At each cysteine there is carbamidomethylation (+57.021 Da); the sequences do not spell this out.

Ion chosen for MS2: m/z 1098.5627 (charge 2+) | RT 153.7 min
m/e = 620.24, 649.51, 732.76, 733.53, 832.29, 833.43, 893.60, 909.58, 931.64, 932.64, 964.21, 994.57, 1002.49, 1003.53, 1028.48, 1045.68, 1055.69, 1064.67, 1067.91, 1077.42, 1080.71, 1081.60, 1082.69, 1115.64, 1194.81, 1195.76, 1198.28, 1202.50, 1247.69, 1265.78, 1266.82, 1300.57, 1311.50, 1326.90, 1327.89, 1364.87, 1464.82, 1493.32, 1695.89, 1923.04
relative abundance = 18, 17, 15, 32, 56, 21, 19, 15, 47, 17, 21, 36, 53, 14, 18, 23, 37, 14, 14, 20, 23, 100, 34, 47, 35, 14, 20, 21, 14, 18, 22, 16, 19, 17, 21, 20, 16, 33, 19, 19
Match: [Carbamyl]-QLGDYLVVAISTDEFNLQK
P(correct): 0.90
Runners-up: none close
Error: -0.1 ppm
Taxon: Bacillus subtilis
What each peak is:
620.24 → b5
649.51 → y5
732.76 → y13++
733.53 → b6
832.29 → b7
833.43 → b7 isotope
893.60 → y7
931.64 → b8
932.64 → b8 isotope
994.57 → y8
1002.49 → b9
1003.53 → b9 isotope
1064.67 → y9-NH3
1081.60 → y9
1082.69 → y9 isotope
1115.64 → b10
1194.81 → y10
1195.76 → y10 isotope
1202.50 → b11
1247.69 → y11-H2O
1265.78 → y11
1364.87 → y12

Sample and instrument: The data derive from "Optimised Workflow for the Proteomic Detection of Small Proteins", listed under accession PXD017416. Sample organism: Bacillus subtilis subsp. subtilis str. 168. Experimental condition: strain: 168 trp+; material: cells; extract: Lys-C digest; method: LTQ Orbitrap Elite, CID. The experiment used CID for fragmentation. Fragments were measured at unit resolution, so match them within 0.5 m/z.